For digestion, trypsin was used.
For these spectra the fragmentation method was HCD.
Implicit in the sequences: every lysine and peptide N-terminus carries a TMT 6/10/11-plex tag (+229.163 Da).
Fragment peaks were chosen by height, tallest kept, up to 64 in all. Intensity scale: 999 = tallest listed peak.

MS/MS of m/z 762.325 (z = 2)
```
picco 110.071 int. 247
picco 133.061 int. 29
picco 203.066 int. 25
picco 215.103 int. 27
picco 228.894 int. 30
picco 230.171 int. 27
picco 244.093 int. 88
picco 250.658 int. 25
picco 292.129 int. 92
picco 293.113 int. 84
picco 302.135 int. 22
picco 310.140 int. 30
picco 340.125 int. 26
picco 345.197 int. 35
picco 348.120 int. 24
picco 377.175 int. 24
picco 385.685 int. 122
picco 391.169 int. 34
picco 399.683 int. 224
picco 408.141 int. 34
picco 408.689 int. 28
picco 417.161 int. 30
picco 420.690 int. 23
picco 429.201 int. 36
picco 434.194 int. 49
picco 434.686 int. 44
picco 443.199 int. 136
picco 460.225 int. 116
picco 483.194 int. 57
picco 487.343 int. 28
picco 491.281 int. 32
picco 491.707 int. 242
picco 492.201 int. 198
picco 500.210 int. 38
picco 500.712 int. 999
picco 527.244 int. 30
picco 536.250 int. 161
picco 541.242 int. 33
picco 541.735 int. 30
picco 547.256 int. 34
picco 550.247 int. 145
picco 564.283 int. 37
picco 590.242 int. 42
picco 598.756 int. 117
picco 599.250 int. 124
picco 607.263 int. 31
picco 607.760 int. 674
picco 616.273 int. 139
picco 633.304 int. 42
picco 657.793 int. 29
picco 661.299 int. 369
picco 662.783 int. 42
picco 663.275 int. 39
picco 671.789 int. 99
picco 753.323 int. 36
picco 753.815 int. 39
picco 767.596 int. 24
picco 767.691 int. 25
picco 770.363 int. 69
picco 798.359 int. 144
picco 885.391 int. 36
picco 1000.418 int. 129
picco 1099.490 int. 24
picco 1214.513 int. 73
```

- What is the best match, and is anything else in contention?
  DDSNHSDVDQY (very high)

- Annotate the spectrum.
  110.071 Imm-H; 203.066 internal DS; 215.103 internal DV; 230.171 whole tag; 244.093 internal DQ; 292.129 y2-H2O; 293.113 y2-NH3; 302.135 internal SDV; 310.140 y2; 340.125 internal HSD; 345.197 b1; 391.169 b5-NH3^2; 399.683 b5^2; 408.141 y3-NH3; 417.161 internal SDVD; 434.194 b6-H2O^2; 434.686 b6-NH3^2; 443.199 b6^2; 460.225 b2; 491.707 b7-H2O^2; 492.201 b7-NH3^2; 500.712 b7^2; 541.242 b8-H2O^2; 541.735 b8-NH3^2; 547.256 b3; 550.247 b8^2; 598.756 b9-H2O^2; 599.250 b9-NH3^2; 607.760 b9^2; 633.304 a4; 661.299 b4; 662.783 b10-H2O^2; 663.275 b10-NH3^2; 671.789 b10^2; 753.323 precursor-H2O^2; 753.815 precursor-NH3^2; 770.363 a5; 798.359 b5; 885.391 b6; 1000.418 b7; 1099.490 b8; 1214.513 b9

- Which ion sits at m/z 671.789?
  The peak at m/z 671.789 is assigned to b10^2, which represents the first 10 residues (DDSNHSDVDQ), charge 2+.

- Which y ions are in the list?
  y2.

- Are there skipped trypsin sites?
  No missed cleavages.

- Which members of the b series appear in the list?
  b1, b2, b3, b4, b5, b6, b7, b8, b9 and b10.